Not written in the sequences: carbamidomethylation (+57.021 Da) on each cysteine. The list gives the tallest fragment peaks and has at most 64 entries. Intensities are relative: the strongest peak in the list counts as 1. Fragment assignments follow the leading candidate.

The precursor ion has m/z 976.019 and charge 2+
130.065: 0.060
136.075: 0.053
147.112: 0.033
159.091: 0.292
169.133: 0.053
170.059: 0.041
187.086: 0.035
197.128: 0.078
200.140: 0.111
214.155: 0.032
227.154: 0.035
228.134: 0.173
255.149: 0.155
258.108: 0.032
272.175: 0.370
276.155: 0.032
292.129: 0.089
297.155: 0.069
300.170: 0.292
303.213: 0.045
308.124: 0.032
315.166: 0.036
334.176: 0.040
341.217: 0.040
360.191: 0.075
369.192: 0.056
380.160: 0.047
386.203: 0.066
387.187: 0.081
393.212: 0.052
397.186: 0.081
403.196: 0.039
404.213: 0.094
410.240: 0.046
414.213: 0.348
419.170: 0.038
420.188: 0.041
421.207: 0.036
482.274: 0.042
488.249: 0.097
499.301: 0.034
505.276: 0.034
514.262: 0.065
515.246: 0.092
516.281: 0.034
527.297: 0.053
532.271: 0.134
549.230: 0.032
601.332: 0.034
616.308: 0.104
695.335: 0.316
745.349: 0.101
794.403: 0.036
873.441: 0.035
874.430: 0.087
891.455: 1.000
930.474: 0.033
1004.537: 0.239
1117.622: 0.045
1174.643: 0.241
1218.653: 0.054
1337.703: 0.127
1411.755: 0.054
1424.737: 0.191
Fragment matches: imm Y at 136.075, y1 at 147.112, imm W at 159.091, internal PV-CO at 169.133, internal PV at 197.128, internal LN-CO at 200.140, internal LN at 228.134, internal QE at 258.108, a2 at 272.175, y2 at 276.155, internal YQ at 292.129, internal NLS-H2O at 297.155, b2 at 300.170, internal SYG at 308.124, internal NLS at 315.166, internal YGL at 334.176, internal LNL at 341.217, internal PVY at 360.191, y3-H2O at 386.203, y3-NH3 at 387.187, b3-NH3 at 397.186, y3 at 404.213, b3 at 414.213, internal YQQ at 420.188, internal LSYG at 421.207, internal PVYQ at 488.249, a4 at 499.301, y4-H2O at 514.262, y4-NH3 at 515.246, b4 at 527.297, y4 at 532.271, internal YQQE at 549.230, internal PVYQQ at 616.308, y5 at 695.335, internal PVYQQE at 745.349, y6 at 794.403, y7-H2O at 873.441, y7-NH3 at 874.430, y7 at 891.455, b8-NH3 at 930.474, y8 at 1004.537, y9 at 1117.622, y10 at 1174.643, y11 at 1337.703, y12 at 1424.737
Leading candidate: WLNLSYGLLPVYQQEK
P(correct): 0.50
Also possible: WLNLSYGLIPVYQQEK (0.50)
Neutral mass: 1950.023 Da

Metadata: This sample is of Prevotella intermedia ATCC 25611 = DSM 20706 origin. Experimental condition: strain: ATCC 25611; medium: brain-heart infusion and tryptic soy broth with hemin, vitamin K and cysteine; time: 24 h growth. The digest was prepared with trypsin. Instrument used: Orbitrap Fusion Lumos.